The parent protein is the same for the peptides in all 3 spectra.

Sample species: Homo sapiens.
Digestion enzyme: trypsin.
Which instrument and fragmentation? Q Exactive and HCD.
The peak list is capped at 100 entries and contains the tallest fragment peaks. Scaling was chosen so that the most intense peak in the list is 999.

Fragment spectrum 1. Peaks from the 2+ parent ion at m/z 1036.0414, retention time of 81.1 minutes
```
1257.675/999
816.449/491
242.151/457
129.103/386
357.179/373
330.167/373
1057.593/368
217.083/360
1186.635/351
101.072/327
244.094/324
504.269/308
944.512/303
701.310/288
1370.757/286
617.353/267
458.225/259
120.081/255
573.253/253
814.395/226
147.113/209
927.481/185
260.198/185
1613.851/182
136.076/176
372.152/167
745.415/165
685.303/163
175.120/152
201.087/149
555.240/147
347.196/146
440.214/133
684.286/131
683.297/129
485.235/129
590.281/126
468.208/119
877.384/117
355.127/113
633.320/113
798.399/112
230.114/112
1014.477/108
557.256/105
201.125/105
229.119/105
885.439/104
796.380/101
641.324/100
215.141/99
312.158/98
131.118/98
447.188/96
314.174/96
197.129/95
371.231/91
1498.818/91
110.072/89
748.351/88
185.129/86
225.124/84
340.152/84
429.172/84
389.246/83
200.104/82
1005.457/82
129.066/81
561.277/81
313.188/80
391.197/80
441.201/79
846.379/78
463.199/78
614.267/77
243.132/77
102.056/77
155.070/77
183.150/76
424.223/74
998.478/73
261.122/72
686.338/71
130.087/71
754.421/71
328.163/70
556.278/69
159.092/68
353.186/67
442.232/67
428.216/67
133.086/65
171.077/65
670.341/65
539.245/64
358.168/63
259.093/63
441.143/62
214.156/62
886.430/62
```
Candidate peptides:
1. TDLQDQIAELQAQIDELK (prob. 0.99)
Ion assignments:
y1 147.113
y2 260.198
y4 504.269
y5 617.353
y6 745.415
y7 816.449
y8 944.512
y9 1057.593
y10 1186.635
y11 1257.675
y12 1370.757
y13 1498.818
y14 1613.851
b2 217.083
b3 330.167
b4 458.225
b5 573.253
b6 701.310
b7 814.395
b8 885.439
b9 1014.477
y1-H2O 129.103
y1-NH3 130.087
y3-H2O 371.231
y8-NH3 927.481
b3-H2O 312.158
b4-H2O 440.214
b4-NH3 441.201
b5-H2O 555.240
b6-H2O 683.297
b6-NH3 684.286
b7-H2O 796.380
internal IA 185.129
internal QA 200.104
internal AE 201.087
internal DL-CO 201.125
internal LQ-CO 214.156
internal DL 229.119
internal LQ 242.151
internal QD 244.094
internal QIA 313.188
internal IAE 314.174
internal QAQ 328.163
internal DLQ 357.179
internal QDQ 372.152
internal DQIA 428.216
internal QIAE 442.232
internal LQDQ 485.235
Q immonium 101.072
E immonium 102.056

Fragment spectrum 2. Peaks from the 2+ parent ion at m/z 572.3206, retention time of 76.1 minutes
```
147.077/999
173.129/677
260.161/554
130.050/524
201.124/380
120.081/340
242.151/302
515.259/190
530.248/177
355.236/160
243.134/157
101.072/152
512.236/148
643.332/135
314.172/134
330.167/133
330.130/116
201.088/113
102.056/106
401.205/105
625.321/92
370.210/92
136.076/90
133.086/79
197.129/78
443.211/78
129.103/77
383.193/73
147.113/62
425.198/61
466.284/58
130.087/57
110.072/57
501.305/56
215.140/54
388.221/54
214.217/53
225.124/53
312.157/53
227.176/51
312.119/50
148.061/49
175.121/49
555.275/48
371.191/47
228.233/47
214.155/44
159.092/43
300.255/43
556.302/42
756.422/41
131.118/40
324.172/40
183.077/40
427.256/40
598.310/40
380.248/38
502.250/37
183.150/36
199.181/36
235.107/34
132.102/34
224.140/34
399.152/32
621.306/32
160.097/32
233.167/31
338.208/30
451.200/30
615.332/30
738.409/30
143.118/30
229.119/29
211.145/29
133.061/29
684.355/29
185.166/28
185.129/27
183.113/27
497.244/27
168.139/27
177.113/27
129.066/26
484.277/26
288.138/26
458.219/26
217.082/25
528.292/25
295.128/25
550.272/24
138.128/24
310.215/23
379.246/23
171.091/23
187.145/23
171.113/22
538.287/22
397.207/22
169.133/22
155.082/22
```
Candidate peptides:
1. SLEAEILQLQ (prob. 0.99)
Ion assignments:
y1 147.077
y2 260.161
y3 388.221
y4 501.305
b2 201.124
b3 330.167
b4 401.205
b5 530.248
b6 643.332
b7 756.422
y1-H2O 129.066
y1-NH3 130.050
y2-H2O 242.151
y2-NH3 243.134
y3-H2O 370.210
y3-NH3 371.191
y4-NH3 484.277
b2-H2O 183.113
b3-H2O 312.157
b4-H2O 383.193
b5-H2O 512.236
b6-H2O 625.321
b7-H2O 738.409
a2 173.129
a5 502.250
a6 615.332
internal EA-H2O 183.077
internal IL-CO 199.181
internal EA 201.088
internal IL 227.176
internal EAE-H2O 312.119
internal LEA 314.172
internal EAE 330.130
internal ILQ 355.236
internal AEIL 427.256
Q immonium 101.072
E immonium 102.056

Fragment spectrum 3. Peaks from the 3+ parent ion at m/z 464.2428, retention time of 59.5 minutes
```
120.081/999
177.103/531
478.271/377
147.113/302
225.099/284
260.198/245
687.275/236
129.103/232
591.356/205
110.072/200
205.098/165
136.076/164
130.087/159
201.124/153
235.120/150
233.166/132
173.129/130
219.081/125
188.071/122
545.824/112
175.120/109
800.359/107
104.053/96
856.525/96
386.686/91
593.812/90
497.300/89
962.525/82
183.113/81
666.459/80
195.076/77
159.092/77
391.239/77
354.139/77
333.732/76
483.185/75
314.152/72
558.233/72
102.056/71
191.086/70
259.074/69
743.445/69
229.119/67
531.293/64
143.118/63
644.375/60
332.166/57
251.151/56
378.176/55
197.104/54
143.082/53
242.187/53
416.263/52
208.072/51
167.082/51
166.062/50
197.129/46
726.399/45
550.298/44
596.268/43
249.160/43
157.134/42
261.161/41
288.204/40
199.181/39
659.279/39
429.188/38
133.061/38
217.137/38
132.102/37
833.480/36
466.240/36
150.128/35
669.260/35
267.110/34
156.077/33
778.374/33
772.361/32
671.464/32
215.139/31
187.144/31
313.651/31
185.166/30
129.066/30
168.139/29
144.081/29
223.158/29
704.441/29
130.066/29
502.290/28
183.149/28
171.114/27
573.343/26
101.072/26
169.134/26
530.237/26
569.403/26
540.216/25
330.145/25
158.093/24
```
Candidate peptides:
1. GFSHEEILSMLK (prob. 0.99)
Ion assignments:
y1 147.113
y2 260.198
y3 391.239
y4 478.271
y5 591.356
y6 704.441
y7 833.480
y8 962.525
y9 2+ 550.298
y10 2+ 593.812
b2 205.098
b4 429.188
b5 558.233
b6 687.275
b7 800.359
y1-H2O 129.103
y1-NH3 130.087
y2-H2O 242.187
y5-H2O 573.343
b5-H2O 540.216
b6-H2O 669.260
a2 177.103
a5 530.237
a6 659.279
a7 772.361
internal LS-CO 173.129
internal LS-H2O 183.113
internal SM-CO 191.086
internal SH-CO 197.104
internal LS 201.124
internal SM 219.081
internal SH 225.099
internal HE 267.110
internal LSM-H2O 314.152
internal LSM 332.166
internal SHE 354.139
internal SHEE 483.185
E immonium 102.056
M immonium 104.053
H immonium 110.072
F immonium 120.081

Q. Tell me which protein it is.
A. Myosin-10 (MYH10, P35580).